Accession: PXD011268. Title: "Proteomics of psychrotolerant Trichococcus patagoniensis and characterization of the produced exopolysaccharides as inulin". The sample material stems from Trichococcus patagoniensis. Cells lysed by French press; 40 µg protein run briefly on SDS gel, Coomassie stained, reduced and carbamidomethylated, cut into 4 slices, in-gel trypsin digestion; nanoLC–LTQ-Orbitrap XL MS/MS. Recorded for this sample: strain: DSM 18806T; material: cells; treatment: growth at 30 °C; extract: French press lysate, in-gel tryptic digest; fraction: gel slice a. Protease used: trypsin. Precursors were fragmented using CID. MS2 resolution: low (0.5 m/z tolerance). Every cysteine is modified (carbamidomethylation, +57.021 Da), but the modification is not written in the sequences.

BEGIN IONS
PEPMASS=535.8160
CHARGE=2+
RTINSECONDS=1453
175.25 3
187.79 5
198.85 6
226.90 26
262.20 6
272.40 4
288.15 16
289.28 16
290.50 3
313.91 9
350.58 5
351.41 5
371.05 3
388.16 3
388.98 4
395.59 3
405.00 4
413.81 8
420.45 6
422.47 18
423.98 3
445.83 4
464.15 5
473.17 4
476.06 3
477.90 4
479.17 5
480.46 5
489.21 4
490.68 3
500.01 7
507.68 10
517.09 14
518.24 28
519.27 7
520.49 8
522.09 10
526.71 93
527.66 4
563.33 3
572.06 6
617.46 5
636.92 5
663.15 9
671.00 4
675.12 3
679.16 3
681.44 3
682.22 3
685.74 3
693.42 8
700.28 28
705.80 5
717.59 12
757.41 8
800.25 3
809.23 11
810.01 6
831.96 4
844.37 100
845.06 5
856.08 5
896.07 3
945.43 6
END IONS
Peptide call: ILSGPEIVSR
ID confidence: 99%
Modified residues: none; Molecular formula: C47H83N13O15; Matched intensity: 47%; Bond coverage: 4 of 9; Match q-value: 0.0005; Protein: Ribonuclease J (rnj, A0A2T5IRE2); Protein's organism: Trichococcus patagoniensis; Neutral mass: 1069.617 Da; Order taken from the database: P5-V8, S9-R10
Labelled peaks: 844.37 y8; 526.71 p-H2O++; 700.28 y6; 226.90 b2; 422.47 y8++; 809.23 b8; 313.91 b3; 757.41 y7; 371.05 b4